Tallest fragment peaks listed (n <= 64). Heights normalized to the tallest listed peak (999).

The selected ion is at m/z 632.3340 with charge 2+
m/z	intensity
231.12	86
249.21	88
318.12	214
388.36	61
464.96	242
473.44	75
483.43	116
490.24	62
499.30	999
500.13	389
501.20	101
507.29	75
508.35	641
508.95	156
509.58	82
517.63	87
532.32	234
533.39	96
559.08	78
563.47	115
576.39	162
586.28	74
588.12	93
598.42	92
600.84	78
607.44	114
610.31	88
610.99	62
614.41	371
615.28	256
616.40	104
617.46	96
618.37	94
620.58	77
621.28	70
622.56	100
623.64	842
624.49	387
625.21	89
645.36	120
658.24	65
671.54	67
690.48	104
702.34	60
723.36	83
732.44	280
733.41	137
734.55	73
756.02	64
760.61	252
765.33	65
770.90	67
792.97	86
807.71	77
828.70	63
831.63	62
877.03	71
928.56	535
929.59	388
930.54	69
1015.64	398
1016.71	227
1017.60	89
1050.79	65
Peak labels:
  645.36 y6
  831.63 y8
  928.56 y9
  464.96 y9²⁺
  1015.64 y10
  508.35 y10²⁺
  559.08 y11²⁺
  249.21 b2
  499.30 y10-H2O²⁺
  231.12 b2-H2O
  318.12 b3-H2O
  532.32 y5 or b5
  732.44 y7 or b7
  623.64 p-H2O²⁺
  929.59 y9 iso1
  1016.71 y10 iso1
Possible peptides:
  FTSPVSLEAQGK: 0.90
Calculated monoisotopic mass: 1262.6507 Da | Matched intensity: 50% | Backbone bonds with an ion: 5 of 11 | Measured neutral mass: 1262.653 Da | Residues the ladder does not order: V5-S6, L7-K12

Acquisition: Sample: Homo sapiens. Digest: trypsin. Spectra were acquired by CID fragmentation; the instrument was LTQ Orbitrap Velos. Fragments were measured at unit resolution, so match them within 0.5 m/z.